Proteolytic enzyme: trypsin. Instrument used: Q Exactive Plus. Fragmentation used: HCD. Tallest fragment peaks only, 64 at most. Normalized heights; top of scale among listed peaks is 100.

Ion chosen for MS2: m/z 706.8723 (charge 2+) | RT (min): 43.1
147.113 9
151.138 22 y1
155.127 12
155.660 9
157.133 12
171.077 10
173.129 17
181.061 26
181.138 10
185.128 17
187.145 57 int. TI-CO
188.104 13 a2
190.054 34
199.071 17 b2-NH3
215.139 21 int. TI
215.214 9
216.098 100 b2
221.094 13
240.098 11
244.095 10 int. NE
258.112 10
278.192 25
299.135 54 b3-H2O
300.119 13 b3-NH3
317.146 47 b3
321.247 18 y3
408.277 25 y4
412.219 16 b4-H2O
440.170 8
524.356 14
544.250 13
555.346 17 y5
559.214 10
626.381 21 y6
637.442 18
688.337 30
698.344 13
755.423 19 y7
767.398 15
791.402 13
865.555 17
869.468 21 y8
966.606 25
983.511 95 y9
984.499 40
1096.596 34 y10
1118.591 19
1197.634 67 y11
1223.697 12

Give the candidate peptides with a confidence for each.
SQTINNEAFSGIK(+4.03) 0.99

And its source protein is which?
Tudor domain-containing protein 3 (TDRD3, Q9H7E2), residues 458 to 470.